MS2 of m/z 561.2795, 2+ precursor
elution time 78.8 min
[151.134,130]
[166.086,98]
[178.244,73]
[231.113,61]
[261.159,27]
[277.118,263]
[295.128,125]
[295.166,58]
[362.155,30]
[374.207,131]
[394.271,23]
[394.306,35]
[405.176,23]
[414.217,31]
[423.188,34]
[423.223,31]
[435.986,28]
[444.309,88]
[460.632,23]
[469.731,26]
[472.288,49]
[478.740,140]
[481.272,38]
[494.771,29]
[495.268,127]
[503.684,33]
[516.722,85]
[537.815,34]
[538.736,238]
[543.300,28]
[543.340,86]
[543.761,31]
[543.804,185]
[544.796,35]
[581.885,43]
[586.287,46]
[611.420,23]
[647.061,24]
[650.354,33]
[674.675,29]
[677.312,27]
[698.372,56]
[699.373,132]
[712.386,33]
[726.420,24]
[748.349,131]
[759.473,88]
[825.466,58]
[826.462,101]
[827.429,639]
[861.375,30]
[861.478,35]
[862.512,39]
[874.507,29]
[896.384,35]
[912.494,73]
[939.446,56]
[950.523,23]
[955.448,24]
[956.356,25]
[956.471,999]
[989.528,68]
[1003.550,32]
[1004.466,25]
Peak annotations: y1 +F = 166.086, y2 +E = 295.128, y3 +Q = 423.188, y6 +PDL = 748.349, b3 +LPY = 374.207, b5 +PD = 586.287, b6 +L = 699.373, b7 +Q = 827.429, b8 +E = 956.471, y2-H2O = 277.118, y3-H2O = 405.176, b8-NH3 = 939.446
Sequence: LPYPDLQEF (prob. 98%)
Theoretical neutral mass: 1120.5441 Da
Precursor mass error: +0.3 ppm
Explained intensity: 49%
Bonds covered: 5 of 8
Protein match: AMP deaminase 2 (AMPD2, Q01433)
Position in protein: 293-301
Taxon: Homo sapiens

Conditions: The origin of the sample is Homo sapiens. Enzyme field: none; sample not digested. Fragmented by CID.